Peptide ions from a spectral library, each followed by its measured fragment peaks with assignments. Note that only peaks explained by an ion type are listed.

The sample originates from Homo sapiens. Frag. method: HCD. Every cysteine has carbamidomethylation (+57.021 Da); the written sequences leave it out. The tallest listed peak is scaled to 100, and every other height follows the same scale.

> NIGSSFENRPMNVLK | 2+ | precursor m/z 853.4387
129.102:5 "y1-H2O"
130.086:4 "y1-NH3"
147.113:26 "y1"
200.139:100 "a2"
211.108:3 "b2-NH3"
228.135:43 "b2"
260.197:31 "y2"
285.157:8 "b3"
343.143:4 "PMN internal"
359.266:6 "y3"
617.276:5 "b11++"
665.801:5 "b12-NH3++"
674.309:5 "b12++"
701.408:10 "y6"
739.875:47 "y13++"
796.420:9 "y14++"
844.923:29 "prec-NH3++"
971.542:8 "y8"
1005.477:6 "b9"
1100.574:8 "y9"
1101.580:9 "y9 iso1"
1334.690:19 "y11"
1418.690:19 "a13"
1421.733:7 "y12"
1446.663:9 "b13"
1478.740:60 "y13"
1559.753:17 "b14"
ID confidence: near certain

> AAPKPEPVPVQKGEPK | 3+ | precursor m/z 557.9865
129.101:51 "y1-H2O"
130.085:6 "y1-NH3"
143.080:14 "b2"
147.111:12 "y1"
169.132:31 "PV-CO internal"
197.128:18 "PV internal"
199.107:13 "PE-CO internal"
226.155:61 "y2-H2O"
227.102:20 "PE internal"
240.134:12 "b3"
244.165:47 "y2"
257.160:6 "QK internal"
315.166:8 "KGE internal"
324.155:11 "PEP internal"
325.187:18 "PVQ internal"
355.196:5 "y3-H2O"
423.222:13 "PEPV internal"
430.228:17 "y4"
441.755:42 "y8++"
443.224:7 "QKGE internal"
452.250:34 "PKPE internal"
453.281:7 "PVQK internal"
510.301:5 "PVQKG internal"
539.815:9 "y10++"
549.303:22 "b11-NH3++"
594.324:88 "b6"
639.345:37 "PVQKGE internal"
648.370:29 "PKPEPV internal"
652.864:16 "y12++"
668.372:6 "y6-H2O"
669.355:9 "y6-NH3"
686.382:27 "y6"
691.375:8 "b7"
785.450:18 "y7"
790.444:25 "b8"
882.502:100 "y8"
1078.624:16 "y10"
1304.718:5 "y12"
ID confidence: near certain